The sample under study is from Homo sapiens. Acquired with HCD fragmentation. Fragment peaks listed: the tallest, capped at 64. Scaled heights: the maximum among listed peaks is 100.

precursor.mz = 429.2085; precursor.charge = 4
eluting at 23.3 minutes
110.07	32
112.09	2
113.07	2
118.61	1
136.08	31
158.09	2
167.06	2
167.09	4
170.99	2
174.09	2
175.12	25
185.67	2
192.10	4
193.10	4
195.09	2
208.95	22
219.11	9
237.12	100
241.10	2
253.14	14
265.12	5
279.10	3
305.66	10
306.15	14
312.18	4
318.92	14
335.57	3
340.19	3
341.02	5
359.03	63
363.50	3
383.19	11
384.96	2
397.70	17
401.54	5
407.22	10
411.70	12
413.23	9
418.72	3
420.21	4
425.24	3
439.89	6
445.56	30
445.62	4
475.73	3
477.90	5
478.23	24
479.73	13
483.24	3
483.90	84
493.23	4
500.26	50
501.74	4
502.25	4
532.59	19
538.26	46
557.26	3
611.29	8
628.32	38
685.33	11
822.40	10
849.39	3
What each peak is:
110.07	H immonium
112.09	R-NH3 immonium
136.08	Y immonium
158.09	y1-NH3
167.09	internal GH-CO
175.12	y1
195.09	internal GH
237.12	a2
265.12	b2
279.10	internal YD
305.66	y5-H2O 2+
306.15	y5-NH3 2+
312.18	y2
383.19	y6 2+
407.22	y10 3+
411.70	y7 2+
413.23	y3
445.56	y11 3+
483.24	y4-NH3
483.90	y12 3+
500.26	y4
538.26	y13 3+
611.29	y5-NH3
628.32	y5
822.40	y7
Best candidate: TYDDRQLGHQSTHR [99%]
Mass error: +4.1 ppm
Matched intensity: 65%
Cleavages seen: 11 of 13
Protein match: BTB/POZ domain-containing adapter for CUL3-mediated RhoA degradation protein 2 (TNFAIP1, Q13829)
Protein positions: 302-315
Protein's organism: Homo sapiens